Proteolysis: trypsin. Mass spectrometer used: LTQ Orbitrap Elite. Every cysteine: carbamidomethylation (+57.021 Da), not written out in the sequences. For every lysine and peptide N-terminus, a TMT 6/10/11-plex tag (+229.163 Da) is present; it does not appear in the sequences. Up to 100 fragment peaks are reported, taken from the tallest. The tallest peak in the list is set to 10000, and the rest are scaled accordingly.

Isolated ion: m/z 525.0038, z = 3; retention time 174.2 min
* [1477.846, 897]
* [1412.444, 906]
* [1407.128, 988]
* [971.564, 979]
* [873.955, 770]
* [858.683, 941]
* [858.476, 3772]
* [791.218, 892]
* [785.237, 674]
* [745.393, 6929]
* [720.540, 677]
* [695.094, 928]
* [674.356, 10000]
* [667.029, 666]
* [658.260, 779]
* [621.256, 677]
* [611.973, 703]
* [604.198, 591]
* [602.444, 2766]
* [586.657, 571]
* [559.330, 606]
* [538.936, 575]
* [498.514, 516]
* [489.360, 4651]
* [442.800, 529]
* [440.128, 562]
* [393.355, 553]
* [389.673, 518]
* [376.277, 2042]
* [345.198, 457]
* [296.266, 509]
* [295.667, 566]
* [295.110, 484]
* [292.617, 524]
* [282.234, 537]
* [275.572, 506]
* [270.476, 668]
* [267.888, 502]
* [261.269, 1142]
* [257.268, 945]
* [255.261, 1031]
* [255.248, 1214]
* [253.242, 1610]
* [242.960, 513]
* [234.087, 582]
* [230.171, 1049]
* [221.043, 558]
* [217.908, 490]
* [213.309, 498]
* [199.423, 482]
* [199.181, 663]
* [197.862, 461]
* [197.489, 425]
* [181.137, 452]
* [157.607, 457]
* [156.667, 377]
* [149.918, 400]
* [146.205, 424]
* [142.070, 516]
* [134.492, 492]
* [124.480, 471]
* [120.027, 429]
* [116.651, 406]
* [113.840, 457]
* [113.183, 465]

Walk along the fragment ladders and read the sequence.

The precursor ion at m/z 525.0038 carries charge 3+, so its neutral mass is 1571.990 Da.

y series (read from the C-terminus; start 19.018, water plus a proton):
y1 376.277: +357.259 = K(+229.16)
y2 489.360: +113.083 = L/I
y3 602.444: +113.084 = L/I
From the last y ion up to MH+: 970.55 = a gap of unknown composition

b ions read from the N-terminal end; the starting point is a proton (1.007):
b1 345.198: +344.191 = D with the terminal +229.16
b3 559.330: +214.132 = a gap that could be L/I + T
b4 674.356: +115.026 = D
b5 745.393: +71.037 = A
b6 858.476: +113.083 = L/I
b7 971.564: +113.088 = L/I
Taking water and the last b ion from MH+ leaves 583.42 = a gap of unknown composition

Sequence with mass gaps: D{214.132}DALLLLK. Each L may be isoleucine.

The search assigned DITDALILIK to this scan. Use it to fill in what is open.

The gap of 214.132 is IT, calculated 214.132.
Total: 1571.990 Da calculated, 1571.990 Da from the precursor.

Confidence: 0.99
Annotated peaks: 376.277 is y(1), 489.360 is y(2), 602.444 is y(3), 345.198 is b(1), 559.330 is b(3), 674.356 is b(4), 745.393 is b(5), 858.476 is b(6), 971.564 is b(7), 230.171 is intact tag